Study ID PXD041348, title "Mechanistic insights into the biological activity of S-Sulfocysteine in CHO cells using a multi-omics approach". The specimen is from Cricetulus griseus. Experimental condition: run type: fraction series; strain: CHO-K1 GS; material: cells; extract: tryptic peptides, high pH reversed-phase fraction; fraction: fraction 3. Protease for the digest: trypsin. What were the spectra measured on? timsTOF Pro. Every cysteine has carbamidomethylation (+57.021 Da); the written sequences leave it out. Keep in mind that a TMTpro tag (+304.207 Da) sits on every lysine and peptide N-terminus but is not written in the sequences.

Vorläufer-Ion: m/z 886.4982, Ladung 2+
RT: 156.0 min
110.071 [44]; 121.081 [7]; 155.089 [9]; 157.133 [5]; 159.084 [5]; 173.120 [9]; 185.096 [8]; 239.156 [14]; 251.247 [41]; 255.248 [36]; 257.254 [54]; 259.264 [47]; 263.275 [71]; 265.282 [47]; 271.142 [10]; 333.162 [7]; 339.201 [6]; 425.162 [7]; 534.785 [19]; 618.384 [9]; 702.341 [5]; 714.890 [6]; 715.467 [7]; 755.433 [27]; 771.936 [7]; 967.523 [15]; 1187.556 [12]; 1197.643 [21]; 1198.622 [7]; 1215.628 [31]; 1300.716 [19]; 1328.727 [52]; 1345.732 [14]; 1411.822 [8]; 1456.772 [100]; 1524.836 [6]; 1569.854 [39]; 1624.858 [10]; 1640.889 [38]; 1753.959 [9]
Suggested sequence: EALHPDTFIQLAL
Match probability: 0.99
Modified residues: only the fixed ones | Molecular formula: C76[13C]7H131N17[15N]2O23 | Precursor mass error: -1.3 ppm | Backbone bonds with an ion: 9 of 12 | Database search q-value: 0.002 | Measured neutral mass: 1770.982 Da | Residues the ladder does not order: E1-L3, P5-D6
Assignments:
b_3	618.38
b_4	755.43
b_6	967.52
b_7²⁺	534.79
b_8	1215.63
b_9	1328.73
b_10	1456.77
b_11	1569.85
b_12	1640.89
a_9	1300.72
internal-PDTFIQ	702.34
imm(H)	110.07